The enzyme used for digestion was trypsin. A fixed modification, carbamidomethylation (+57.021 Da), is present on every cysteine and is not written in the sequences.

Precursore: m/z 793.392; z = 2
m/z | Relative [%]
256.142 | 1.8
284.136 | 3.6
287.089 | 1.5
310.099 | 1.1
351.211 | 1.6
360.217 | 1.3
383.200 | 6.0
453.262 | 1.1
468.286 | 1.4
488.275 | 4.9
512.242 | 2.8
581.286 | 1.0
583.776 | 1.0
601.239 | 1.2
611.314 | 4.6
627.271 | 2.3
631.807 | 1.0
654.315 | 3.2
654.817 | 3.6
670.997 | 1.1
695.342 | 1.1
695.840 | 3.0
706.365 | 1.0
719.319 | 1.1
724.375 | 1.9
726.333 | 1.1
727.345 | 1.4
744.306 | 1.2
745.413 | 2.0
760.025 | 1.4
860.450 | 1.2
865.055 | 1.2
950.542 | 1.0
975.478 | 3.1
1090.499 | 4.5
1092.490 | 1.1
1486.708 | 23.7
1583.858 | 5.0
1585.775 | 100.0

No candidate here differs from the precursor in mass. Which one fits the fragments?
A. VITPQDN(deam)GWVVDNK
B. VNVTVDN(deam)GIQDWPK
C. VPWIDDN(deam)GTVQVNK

Best fit: C

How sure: 0.98
Peak identities: 360.217 y3; 383.200 b3; 488.275 y4; 611.314 b5; 627.271 internal PWIDD; 695.342 y12(2+); 726.333 b6; 745.413 y7; 860.450 y8; 975.478 y9; 1090.499 y10; 1486.708 y13; 1585.775 parent